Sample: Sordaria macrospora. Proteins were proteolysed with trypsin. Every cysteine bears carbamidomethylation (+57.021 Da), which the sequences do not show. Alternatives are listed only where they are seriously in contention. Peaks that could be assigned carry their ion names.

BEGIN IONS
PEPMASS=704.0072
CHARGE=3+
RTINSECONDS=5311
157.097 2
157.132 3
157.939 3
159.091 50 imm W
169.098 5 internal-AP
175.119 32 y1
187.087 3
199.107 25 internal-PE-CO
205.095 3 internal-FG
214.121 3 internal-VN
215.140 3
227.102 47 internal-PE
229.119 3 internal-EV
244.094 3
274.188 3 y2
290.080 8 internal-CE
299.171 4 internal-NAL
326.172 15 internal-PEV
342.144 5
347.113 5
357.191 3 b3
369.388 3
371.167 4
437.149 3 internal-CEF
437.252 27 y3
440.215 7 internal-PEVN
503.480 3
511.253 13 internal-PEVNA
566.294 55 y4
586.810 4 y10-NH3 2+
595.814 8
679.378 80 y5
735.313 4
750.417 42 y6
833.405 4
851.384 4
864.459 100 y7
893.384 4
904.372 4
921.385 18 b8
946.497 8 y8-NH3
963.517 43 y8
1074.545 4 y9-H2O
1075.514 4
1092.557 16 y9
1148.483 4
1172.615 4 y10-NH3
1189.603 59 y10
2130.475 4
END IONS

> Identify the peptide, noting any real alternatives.
GLWCEFGAPEVNALEYVR (very strong)